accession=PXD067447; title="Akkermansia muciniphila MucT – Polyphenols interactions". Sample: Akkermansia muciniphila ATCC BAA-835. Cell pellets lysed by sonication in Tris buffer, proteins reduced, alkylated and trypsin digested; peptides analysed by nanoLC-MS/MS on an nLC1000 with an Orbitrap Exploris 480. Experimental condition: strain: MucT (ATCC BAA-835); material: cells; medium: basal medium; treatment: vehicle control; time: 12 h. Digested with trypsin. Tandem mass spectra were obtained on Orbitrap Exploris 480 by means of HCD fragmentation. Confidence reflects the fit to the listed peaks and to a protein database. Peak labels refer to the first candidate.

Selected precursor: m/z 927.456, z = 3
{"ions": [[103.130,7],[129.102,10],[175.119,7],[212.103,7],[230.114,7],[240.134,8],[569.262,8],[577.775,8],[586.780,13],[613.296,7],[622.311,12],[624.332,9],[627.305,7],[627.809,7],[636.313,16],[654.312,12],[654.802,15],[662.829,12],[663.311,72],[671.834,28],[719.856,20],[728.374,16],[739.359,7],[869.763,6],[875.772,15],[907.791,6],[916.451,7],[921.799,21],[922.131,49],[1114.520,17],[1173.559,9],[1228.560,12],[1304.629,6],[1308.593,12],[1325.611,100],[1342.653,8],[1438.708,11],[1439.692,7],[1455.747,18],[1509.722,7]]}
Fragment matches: 129.10 [y1-H2O], 212.10 [internal-PN], 230.11 [internal-QT], 240.13 [b2-H2O], 577.78 [b10-H2O++], 586.78 [b10++], 624.33 [y5], 627.31 [b11-H2O++], 627.81 [b11-NH3++], 636.31 [b11++], 654.31 [y12-H2O++], 654.80 [y12-NH3++], 662.83 [b12-H2O++], 663.31 [y12++], 671.83 [b12++], 719.86 [y13++], 728.37 [b13++], 739.36 [y6], 1114.52 [y10], 1228.56 [y11], 1308.59 [y12-NH3], 1325.61 [y12], 1342.65 [b12], 1438.71 [y13], 1455.75 [b13], 1509.72 [y14]
Sequences that fit:
- EKGKEENQTQVALPNGGNFDYNSIK (90%)
Modified residues: none
Elemental formula: C119H186N34O43
Monoisotopic mass: 2779.3413 Da
Bonds covered: 8 of 24
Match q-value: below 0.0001
Residues the ladder does not order: E1-Q10, G16-F19, Y21-K25